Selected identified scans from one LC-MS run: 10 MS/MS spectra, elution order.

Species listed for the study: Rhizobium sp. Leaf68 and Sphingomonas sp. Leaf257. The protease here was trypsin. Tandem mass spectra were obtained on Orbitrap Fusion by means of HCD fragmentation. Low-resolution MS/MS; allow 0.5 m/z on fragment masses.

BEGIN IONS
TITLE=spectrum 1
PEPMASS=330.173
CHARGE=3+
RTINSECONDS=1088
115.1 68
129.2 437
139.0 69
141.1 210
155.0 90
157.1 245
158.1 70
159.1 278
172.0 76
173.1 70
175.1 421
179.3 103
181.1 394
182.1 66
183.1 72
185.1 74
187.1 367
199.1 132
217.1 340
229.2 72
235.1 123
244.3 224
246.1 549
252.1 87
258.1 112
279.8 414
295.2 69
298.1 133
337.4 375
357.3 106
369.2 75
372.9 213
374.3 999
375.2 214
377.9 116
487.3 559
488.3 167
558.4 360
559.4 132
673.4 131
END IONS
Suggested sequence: DEADALKAR
Confidence in the match: 0.99
Calculated monoisotopic mass: 987.4985 Da
Observed mass: 987.497 Da
Order taken from the database: D1-E2
Peak identities: y3+ at 374.3; y4+ at 487.3; y2+ at 246.1; y1+ at 175.1; y5++ at 279.8; y6++ at 337.4; y5+++ at 187.1; y5+ at 558.4; a2+ at 217.1; y1-H2O+ at 157.1; y4++ at 244.3; y3+ isotope at 375.2; y7++ at 372.9; y4+ isotope at 488.3; b3-H2O+ at 298.1; y5+ isotope at 559.4; y6+ at 673.4; y3-NH3+ at 357.3; y2-NH3+ at 229.2

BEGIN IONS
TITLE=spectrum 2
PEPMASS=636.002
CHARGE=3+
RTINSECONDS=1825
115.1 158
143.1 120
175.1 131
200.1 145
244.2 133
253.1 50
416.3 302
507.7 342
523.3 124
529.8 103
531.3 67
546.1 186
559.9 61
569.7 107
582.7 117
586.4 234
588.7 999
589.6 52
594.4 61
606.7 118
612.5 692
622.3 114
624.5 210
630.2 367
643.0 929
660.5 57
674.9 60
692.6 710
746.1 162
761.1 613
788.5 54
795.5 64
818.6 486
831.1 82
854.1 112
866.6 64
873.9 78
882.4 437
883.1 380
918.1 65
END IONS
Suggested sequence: AAGADHVILNRQEDVAAR
Confidence in the match: 0.99
Calculated monoisotopic mass: 1904.9817 Da
Observed mass: 1904.984 Da
Order taken from the database: N10-R11
Peak identities: y16+++ at 588.7; y11++ at 643.0; y12++ at 692.6; y17+++ at 612.5; y13++ at 761.1; y14++ at 818.6; y16++ at 882.4; precursor-H2O+++ at 630.2; y13+++ at 507.7; y4+ at 416.3; y10++ at 586.4; y14+++ at 546.1; b14++ at 746.1; a2+ at 115.1; b3+ at 200.1; y1+ at 175.1; b6+ at 523.3; b2+ at 143.1; b7+ at 622.3; y15++ at 854.1; y15+++ at 569.7; y9++ at 529.8; b16++ at 831.1; y5+ at 531.3; y17++ at 918.1; b17++ at 866.6; b15++ at 795.5; b11++ at 559.9; a7+ at 594.4; y6+ at 660.5; y7+ at 788.5

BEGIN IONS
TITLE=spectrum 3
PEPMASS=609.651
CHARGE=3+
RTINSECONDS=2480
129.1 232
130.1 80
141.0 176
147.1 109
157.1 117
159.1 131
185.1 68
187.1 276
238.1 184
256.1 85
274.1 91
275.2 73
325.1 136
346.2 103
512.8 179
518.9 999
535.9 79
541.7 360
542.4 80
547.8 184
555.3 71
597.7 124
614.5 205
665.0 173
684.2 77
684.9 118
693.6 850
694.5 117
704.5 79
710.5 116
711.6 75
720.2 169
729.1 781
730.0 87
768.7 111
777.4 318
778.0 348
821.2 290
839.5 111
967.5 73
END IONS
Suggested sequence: ADSPAGTFLQEHQVAKK
Confidence in the match: 0.99
Calculated monoisotopic mass: 1825.9323 Da
Observed mass: 1825.931 Da
Order taken from the database: A1-D2, F8-L9, H12-V14, A15-K16
Peak identities: y14+++ at 518.9; y12++ at 693.6; y13++ at 729.1; y15++ at 821.2; b2+ at 187.1; y1-H2O+ at 129.1; y10++ at 614.5; y15+++ at 547.8; y11++ at 665.0; a2+ at 159.1; y6+ at 710.5; y7+ at 839.5; y1+ at 147.1; y3+ at 346.2; b3+ at 274.1; b3-H2O+ at 256.1; y8+ at 967.5; y5-H2O+ at 555.3

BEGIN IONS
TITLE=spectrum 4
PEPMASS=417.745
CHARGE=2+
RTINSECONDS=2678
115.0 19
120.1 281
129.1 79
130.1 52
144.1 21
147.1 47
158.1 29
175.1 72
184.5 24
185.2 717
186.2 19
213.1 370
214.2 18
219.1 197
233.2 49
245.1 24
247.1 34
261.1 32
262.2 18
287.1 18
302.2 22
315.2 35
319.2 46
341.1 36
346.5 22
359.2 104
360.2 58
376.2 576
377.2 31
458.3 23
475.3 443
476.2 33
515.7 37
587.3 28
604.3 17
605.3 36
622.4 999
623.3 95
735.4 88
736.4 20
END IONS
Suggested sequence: VLFVGGSR
Confidence in the match: 0.99
Calculated monoisotopic mass: 833.4759 Da
Observed mass: 833.475 Da
Order taken from the database: none
Peak identities: y6+ at 622.4; a2+ at 185.2; y4+ at 376.2; y5+ at 475.3; b2+ at 213.1; immonium F at 120.1; y4-NH3+ or y7-H2O++ at 359.2; y6+ isotope at 623.3; y7+ at 735.4; y1+ at 175.1; b3+ at 360.2; y3+ at 319.2; y6-NH3+ at 605.3; y5+ isotope at 476.2; y4+ isotope at 377.2; y1-NH3+ at 158.1; y2-NH3+ at 245.1; y5-NH3+ at 458.3; y3-NH3+ at 302.2; y7+ isotope at 736.4; y2+ at 262.2; y6-H2O+ at 604.3

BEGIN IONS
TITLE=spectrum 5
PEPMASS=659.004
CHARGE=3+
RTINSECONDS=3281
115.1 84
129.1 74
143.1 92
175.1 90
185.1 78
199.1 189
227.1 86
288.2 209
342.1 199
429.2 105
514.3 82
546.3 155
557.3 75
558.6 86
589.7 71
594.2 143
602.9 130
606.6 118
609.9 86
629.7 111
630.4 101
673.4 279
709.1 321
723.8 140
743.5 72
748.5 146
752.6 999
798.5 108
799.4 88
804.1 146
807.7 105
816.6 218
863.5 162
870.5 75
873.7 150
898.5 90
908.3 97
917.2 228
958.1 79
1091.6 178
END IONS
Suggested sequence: AASNQSASAQFLREPELR
Confidence in the match: 0.99
Calculated monoisotopic mass: 1973.9919 Da
Observed mass: 1973.990 Da
Order taken from the database: S8-A9, Q10-E14, P15-E16
Peak identities: y13++ at 752.6; y12++ at 709.1; y11++ at 673.4; y16++ at 917.2; y14++ at 816.6; y2+ at 288.2; y15++ at 873.7; y9++ at 594.2; b2+ at 143.1; y1+ at 175.1; b10-H2O+ at 898.5; a2+ at 115.1; y4+ at 514.3; y13-H2O++ at 743.5

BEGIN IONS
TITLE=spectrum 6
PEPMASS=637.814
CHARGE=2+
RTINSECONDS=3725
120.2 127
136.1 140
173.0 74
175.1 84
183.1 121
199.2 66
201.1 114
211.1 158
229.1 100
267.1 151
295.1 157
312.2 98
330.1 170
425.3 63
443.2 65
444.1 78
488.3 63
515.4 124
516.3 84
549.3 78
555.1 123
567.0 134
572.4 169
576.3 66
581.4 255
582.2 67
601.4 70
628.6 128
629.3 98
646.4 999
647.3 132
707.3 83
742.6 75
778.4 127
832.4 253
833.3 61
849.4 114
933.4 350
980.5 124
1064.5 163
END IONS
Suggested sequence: LPMTWPSEASR
Confidence in the match: 0.99
Calculated monoisotopic mass: 1273.6125 Da
Observed mass: 1273.613 Da
Order taken from the database: S7-S10
Peak identities: y6+ at 646.4; y8+ at 933.4; y10++ at 581.4; y7+ at 832.4; y10-H2O++ at 572.4; y9+ at 1064.5; b2+ at 211.1; y6+ isotope at 647.3; a2+ at 183.1; y1+ at 175.1; y5+ at 549.3; y4-H2O+ at 444.1; a5+ at 601.4; b4+ at 443.2; b4-H2O+ at 425.3; y7+ isotope at 833.3

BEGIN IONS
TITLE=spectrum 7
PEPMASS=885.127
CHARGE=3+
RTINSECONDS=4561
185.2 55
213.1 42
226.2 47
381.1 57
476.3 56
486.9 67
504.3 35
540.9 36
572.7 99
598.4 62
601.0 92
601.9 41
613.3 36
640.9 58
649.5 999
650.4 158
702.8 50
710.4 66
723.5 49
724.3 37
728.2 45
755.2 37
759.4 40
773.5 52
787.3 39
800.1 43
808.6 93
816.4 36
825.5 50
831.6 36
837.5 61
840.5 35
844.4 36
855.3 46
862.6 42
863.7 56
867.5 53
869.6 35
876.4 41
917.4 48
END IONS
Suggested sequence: IVPQGGNTGM[+15.9949]VGGATPPADGSALLLSTR
Confidence in the match: 0.90
Calculated monoisotopic mass: 2652.3541 Da
Observed mass: 2652.359 Da
Order taken from the database: I1-V2, P3-T15, P17-S21, A22-L24, L25-R28
Peak identities: y13++ at 649.5; y12++ at 601.0; y4+ at 476.3; a2+ at 185.2; y7+ at 773.5; b2+ at 213.1

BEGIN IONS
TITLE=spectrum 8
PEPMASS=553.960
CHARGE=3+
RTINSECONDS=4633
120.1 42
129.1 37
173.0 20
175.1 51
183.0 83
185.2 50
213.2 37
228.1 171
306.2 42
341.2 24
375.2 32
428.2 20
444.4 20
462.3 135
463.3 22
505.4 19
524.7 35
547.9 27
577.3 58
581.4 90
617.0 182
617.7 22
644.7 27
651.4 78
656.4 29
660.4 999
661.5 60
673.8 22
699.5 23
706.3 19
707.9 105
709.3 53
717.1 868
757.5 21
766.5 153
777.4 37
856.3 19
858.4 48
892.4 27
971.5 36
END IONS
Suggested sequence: GAVLSALRDAEDSLSR
Confidence in the match: 0.99
Calculated monoisotopic mass: 1658.8588 Da
Observed mass: 1658.858 Da
Order taken from the database: G1-A2, L14-S15
Peak identities: y12++ at 660.4; y13++ at 717.1; y11++ at 617.0; b3+ at 228.1; y14++ at 766.5; y4+ at 462.3; y13-H2O++ at 707.9; y10++ at 581.4; y12-H2O++ at 651.4; y5+ at 577.3; y1+ at 175.1; y7+ at 777.4; b2+ at 129.1; y9++ at 524.7; y3+ at 375.2; y8+ at 892.4; b4+ at 341.2; y4+ isotope at 463.3; y14-H2O++ at 757.5; b5+ at 428.2; y6+ at 706.3

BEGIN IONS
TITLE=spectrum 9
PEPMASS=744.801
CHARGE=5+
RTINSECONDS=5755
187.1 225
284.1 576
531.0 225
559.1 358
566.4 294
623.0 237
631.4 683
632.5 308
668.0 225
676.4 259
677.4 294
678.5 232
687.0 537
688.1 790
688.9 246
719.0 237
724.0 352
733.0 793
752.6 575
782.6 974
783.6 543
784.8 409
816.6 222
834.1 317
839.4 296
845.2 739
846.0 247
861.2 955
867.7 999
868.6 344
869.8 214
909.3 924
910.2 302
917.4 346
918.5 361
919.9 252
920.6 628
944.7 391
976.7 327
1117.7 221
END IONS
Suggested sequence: AALESAHRGWGQSIVIGVAGAGQEISTRPFQLVTGR
Confidence in the match: 0.90
Calculated monoisotopic mass: 3718.9656 Da
Observed mass: 3718.969 Da
Order taken from the database: A1-I14, A19-A21, Q23-E24, S26-R36
Peak identities: b17++ at 867.7; b15++ at 782.6; b14++ at 733.0; y12++ at 688.1; y15++ at 845.2; y11++ at 631.4; y18++ at 944.7; y8+ or b18++ at 917.4; b16++ at 839.4; y14++ at 816.6

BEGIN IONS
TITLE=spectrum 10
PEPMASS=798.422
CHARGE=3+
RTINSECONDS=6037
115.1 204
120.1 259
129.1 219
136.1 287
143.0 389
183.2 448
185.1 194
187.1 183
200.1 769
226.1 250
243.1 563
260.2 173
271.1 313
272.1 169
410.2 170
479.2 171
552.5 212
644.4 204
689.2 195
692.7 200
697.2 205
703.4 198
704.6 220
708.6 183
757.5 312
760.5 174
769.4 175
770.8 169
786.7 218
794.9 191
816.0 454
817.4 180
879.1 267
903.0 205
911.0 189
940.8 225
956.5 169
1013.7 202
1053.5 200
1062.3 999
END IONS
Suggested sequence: AAGAPNGVIAHSAAGEFDIAALLEK
Confidence in the match: 0.90
Calculated monoisotopic mass: 2392.2387 Da
Observed mass: 2392.244 Da
Order taken from the database: G7-A10, H11-D18, A21-K25
Peak identities: y21++ at 1062.3; b3+ at 200.1; a4+ at 243.1; b2+ at 143.0; b4+ at 271.1; y7+ at 757.5; b4++ at 136.1; immonium F at 120.1; y1-H2O+ at 129.1; y15++ at 786.7; a2+ at 115.1; y6+ at 644.4; y20++ at 1013.7; b20++ at 911.0; y19++ at 956.5